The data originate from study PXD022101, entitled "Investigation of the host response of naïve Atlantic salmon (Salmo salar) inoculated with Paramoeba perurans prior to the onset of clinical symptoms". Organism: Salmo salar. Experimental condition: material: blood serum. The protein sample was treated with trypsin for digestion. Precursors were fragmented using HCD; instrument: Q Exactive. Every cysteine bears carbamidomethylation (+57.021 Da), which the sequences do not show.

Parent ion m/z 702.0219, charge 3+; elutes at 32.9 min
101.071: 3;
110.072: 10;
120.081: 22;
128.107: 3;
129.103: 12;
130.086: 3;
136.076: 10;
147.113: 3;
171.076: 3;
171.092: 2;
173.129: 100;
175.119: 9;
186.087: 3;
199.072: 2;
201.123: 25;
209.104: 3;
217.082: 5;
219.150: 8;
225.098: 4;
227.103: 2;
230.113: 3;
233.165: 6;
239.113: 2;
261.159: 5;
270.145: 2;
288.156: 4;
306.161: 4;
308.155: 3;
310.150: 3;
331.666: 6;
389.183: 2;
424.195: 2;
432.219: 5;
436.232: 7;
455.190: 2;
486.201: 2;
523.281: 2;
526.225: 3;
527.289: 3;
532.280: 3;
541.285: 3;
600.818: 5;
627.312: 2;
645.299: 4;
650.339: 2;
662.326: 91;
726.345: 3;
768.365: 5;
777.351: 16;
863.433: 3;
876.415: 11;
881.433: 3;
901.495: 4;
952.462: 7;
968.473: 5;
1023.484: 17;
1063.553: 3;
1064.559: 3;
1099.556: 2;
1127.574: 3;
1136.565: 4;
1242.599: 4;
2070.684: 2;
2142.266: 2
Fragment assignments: 173.129 [a2], 662.326 [y5], 201.123 [b2], 120.081 [Imm-F], 1023.484 [y8], 777.351 [y6], 876.415 [y7], 110.072 [Imm-H], 175.119 [y1], 436.232 [y3], 952.462 [y16^2+], 331.666 [y5^2+], 233.165 [internal-LF-CO], 217.082 [internal-SE], 261.159 [internal-LF], 968.473 [b9], 288.156 [b3], 1136.565 [y9], 645.299 [y5-NH3], 1064.559 [b10-H2O 13C], 541.285 [b10^2+], 1063.553 [b10-H2O], 726.345 [b7], 186.087 [internal-AN], 310.150 [internal-THA], 209.104 [internal-HA], 532.280 [b10-H2O^2+], 270.145 [b3-H2O], 424.195 [internal-THAN], 227.103 [internal-PE], 239.113 [internal-TH], 455.190 [internal-SETH], 199.072 [internal-SE-H2O], 389.183 [y6^2+]
Likeliest peptide: SLSETHANKLFVDPENFR, 99%
PTMs: none | Matched intensity: 77% | Bond coverage: 10 of 17 | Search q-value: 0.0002 | Residues the ladder does not order: S1-L2, E4-A7, N8-K9, P14-E15, N16-F17